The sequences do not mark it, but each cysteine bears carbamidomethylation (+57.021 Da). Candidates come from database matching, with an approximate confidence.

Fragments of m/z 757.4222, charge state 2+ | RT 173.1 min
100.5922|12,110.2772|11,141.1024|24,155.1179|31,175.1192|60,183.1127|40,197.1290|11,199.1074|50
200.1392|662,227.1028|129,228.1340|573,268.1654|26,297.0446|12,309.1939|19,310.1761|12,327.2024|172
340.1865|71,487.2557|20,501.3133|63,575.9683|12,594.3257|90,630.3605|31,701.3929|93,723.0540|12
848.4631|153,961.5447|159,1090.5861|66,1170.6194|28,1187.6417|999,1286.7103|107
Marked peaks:
* 175.1192 = y_1
* 197.1290 = int(VP)
* 199.1074 = int(PE-CO)
* 200.1392 = a_2
* 227.1028 = int(PE)
* 228.1340 = b_2
* 309.1939 = b_3-H2O
* 310.1761 = b_3-NH3
* 327.2024 = b_3
* 340.1865 = int(PEL)
* 487.2557 = int(PELF)
* 501.3133 = y_4
* 594.3257 = y_10²⁺
* 630.3605 = y_5
* 701.3929 = y_6
* 848.4631 = y_7
* 961.5447 = y_8
* 1090.5861 = y_9
* 1170.6194 = y_10-NH3
* 1187.6417 = y_10
* 1286.7103 = y_11
Match: NIVPELFAENLVR
Match probability: 99%
Modified residues: none
Precursor mass error: -0.1 ppm
Share of listed intensity explained: 95%
Neutral mass: 1512.830 Da

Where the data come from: The digestion used trypsin. Tandem mass spectra were obtained on Q Exactive.